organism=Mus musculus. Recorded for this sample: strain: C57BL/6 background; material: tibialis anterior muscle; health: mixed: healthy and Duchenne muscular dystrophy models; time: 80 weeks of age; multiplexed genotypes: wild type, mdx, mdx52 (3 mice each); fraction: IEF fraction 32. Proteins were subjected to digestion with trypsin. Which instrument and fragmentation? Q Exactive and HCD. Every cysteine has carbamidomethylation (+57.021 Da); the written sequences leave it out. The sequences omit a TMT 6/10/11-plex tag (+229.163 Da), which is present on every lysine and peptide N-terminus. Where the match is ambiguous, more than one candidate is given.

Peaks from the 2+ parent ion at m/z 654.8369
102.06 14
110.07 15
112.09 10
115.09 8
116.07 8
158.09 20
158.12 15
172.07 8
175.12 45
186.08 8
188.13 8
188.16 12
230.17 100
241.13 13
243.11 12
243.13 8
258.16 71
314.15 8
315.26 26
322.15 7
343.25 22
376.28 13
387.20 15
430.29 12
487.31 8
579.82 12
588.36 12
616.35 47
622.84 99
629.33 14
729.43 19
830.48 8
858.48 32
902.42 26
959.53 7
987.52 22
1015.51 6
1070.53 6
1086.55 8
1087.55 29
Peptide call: ISGELEEM(ox)R, 99%
PTMs: oxidation on M8
Calculated mass: 1307.6594 Da
Precursor error: -0.1 ppm
Bond coverage: 8 of 8
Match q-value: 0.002
Labelled peaks:
102.06 14 E immonium
110.07 15 ?
112.09 10 R-NH3 immonium
115.09 8 ?
116.07 8 ?
158.09 20 y1-NH3
158.12 15 ?
172.07 8 ?
175.12 45 y1
186.08 8 ?
188.13 8 ?
188.16 12 ?
230.17 100 whole tag
241.13 13 ?
243.11 12 ?
243.13 8 ?
258.16 71 y2-CH4SO
314.15 8 ?
315.26 26 a1
322.15 7 y2
343.25 22 b1
376.28 13 ?
387.20 15 y3-CH4SO
430.29 12 b2
487.31 8 b3
579.82 12 ?
588.36 12 a4
616.35 47 b4
622.84 99 p-CH4SO²⁺
629.33 14 y5-CH4SO
729.43 19 b5
830.48 8 a6
858.48 32 b6
902.42 26 y8-CH4SO
959.53 7 a7
987.52 22 b7
1015.51 6 ?
1070.53 6 ?
1086.55 8 ?
1087.55 29 ?